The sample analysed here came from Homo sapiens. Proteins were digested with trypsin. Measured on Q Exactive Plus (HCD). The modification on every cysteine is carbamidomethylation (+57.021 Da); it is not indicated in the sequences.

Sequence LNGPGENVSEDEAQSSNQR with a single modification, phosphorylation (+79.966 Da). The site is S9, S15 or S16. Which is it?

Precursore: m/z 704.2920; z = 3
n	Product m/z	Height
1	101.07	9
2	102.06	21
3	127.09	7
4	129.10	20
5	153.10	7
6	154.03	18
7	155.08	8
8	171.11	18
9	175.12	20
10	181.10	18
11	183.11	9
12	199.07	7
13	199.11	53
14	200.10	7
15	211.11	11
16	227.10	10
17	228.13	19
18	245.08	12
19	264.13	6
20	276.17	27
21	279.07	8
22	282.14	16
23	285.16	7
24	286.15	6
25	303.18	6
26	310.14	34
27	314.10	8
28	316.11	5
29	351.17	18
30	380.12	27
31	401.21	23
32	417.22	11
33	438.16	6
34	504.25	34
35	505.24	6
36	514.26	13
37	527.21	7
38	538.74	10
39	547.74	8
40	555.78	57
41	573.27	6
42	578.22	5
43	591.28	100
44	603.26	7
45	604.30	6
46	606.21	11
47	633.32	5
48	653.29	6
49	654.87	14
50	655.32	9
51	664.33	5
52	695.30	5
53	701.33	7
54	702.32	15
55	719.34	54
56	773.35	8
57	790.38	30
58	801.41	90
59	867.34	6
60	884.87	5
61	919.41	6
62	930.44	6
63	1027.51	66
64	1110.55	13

y5 at 591.28, y6 at 719.34 and y7 at 790.38 can be explained by S9 but not by S15. S9 accounts for y4 at 504.25, y5 at 591.28 and y6 at 719.34, which S16 cannot do. Position of the modification: S9. Written out: LNGPGENVS[Phospho]EDEAQSSNQR.

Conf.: high, 99%
Assigned peaks: y1 at 175.12, y2 at 303.18, y3 at 417.22, y4 at 504.25, y5 at 591.28, y6 at 719.34, y7 at 790.38, b2 at 228.13, b3 at 285.16, y2-NH3 at 286.15, y5-H2O at 573.27, y6-H2O at 701.33, y6-NH3 at 702.32, y6-H2O²⁺ at 351.17, y7-NH3 at 773.35, b2-NH3 at 211.11, int DEA at 316.11, immonium Q at 101.07, immonium E at 102.06